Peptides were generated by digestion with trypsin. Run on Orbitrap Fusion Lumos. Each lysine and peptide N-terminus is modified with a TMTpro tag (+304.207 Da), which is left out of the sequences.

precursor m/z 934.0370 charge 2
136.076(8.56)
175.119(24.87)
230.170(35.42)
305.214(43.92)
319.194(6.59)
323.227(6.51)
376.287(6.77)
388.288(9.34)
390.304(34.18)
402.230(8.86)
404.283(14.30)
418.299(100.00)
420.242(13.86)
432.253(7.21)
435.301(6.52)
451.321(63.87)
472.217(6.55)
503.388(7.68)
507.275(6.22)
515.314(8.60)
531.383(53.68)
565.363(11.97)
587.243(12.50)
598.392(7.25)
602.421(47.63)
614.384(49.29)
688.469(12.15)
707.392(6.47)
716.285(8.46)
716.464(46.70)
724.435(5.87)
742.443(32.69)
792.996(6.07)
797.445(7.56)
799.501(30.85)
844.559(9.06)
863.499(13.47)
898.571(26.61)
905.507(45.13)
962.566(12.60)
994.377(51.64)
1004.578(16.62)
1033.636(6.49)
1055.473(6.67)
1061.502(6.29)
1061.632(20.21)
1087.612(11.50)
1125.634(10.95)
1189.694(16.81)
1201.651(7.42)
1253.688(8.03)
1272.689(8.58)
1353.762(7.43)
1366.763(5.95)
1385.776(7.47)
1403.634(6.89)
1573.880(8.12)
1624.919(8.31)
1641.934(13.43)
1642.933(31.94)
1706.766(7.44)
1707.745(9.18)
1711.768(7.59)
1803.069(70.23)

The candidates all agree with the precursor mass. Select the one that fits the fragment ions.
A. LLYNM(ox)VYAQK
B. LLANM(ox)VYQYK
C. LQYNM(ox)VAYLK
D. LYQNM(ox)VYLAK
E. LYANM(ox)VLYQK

Result: B, LLANM(ox)VYQYK.

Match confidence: very high, 99%
Fragment matches: 136.076 Imm-Y | 305.214 cleaved tag | 390.304 a1+ | 418.299 b1+ | 451.321 y1+ | 503.388 a2+ | 531.383 b2+ | 602.421 b3+ | 614.384 y2+ | 688.469 a4+ | 716.464 b4+ | 724.435 y3-H2O+ | 742.443 y3+ | 799.501 b5-CH4SO+ | 863.499 b5+ | 898.571 b6-CH4SO+ | 905.507 y4+ | 962.566 b6+ | 1004.578 y5+ | 1061.632 b7-CH4SO+ | 1087.612 y6-CH4SO+ | 1125.634 b7+ | 1189.694 b8-CH4SO+ | 1201.651 y7-CH4SO+ | 1253.688 b8+ | 1272.689 y8-CH4SO+ | 1385.776 y9-CH4SO+